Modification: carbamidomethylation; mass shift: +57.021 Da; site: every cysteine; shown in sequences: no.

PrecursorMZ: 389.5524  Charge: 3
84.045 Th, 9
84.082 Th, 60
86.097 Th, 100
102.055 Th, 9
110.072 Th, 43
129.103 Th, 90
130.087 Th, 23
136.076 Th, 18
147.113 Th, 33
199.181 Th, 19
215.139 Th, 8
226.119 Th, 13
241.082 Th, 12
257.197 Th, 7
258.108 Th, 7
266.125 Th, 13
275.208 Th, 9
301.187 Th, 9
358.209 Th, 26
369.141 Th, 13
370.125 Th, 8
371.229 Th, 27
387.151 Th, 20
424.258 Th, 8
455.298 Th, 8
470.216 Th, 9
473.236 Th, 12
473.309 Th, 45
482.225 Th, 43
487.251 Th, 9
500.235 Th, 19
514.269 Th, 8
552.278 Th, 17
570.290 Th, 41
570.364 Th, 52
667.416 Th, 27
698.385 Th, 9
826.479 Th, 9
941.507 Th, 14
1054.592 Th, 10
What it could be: {"QEELPPPTKK": "very high"}
Molecular formula: C52H87N13O17 | Calculated monoisotopic mass: 1165.6343 Da | Share of listed intensity explained: 66% | Backbone bonds with an ion: 7 of 9 | Precursor neutral mass: 1165.635 Da | Order taken from the database: Q1-E2, P7-T8
Ions assigned:
84.045 Th, 9 (Imm-E-H2O)
84.082 Th, 60 (Imm-K-NH3)
86.097 Th, 100 (Imm-L/I)
102.055 Th, 9 (Imm-E)
110.072 Th, 43 (n/a)
129.103 Th, 90 (y1-H2O)
130.087 Th, 23 (y1-NH3)
136.076 Th, 18 (n/a)
147.113 Th, 33 (y1)
199.181 Th, 19 (n/a)
215.139 Th, 8 (n/a)
226.119 Th, 13 (n/a)
241.082 Th, 12 (b2-NH3)
257.197 Th, 7 (y2-H2O)
258.108 Th, 7 (b2)
266.125 Th, 13 (n/a)
275.208 Th, 9 (y2)
301.187 Th, 9 (n/a)
358.209 Th, 26 (n/a)
369.141 Th, 13 (b3-H2O)
370.125 Th, 8 (b3-NH3)
371.229 Th, 27 (n/a)
387.151 Th, 20 (b3)
424.258 Th, 8 (PPTK internal)
455.298 Th, 8 (y4-H2O)
470.216 Th, 9 (n/a)
473.236 Th, 12 (n/a)
473.309 Th, 45 (y4)
482.225 Th, 43 (b4-H2O)
487.251 Th, 9 (n/a)
500.235 Th, 19 (b4)
514.269 Th, 8 (n/a)
552.278 Th, 17 (n/a)
570.290 Th, 41 (n/a)
570.364 Th, 52 (y5)
667.416 Th, 27 (y6)
698.385 Th, 9 (n/a)
826.479 Th, 9 (n/a)
941.507 Th, 14 (n/a)
1054.592 Th, 10 (n/a)

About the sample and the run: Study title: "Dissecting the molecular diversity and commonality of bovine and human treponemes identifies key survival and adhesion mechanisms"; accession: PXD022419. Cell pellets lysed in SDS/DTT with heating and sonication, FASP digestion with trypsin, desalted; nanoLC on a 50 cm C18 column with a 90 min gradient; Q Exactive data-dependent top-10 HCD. Sample details: organism: Treponema phagedenis; material: cell pellet. Proteins were proteolysed with trypsin. Mass spectrometer used: Q Exactive.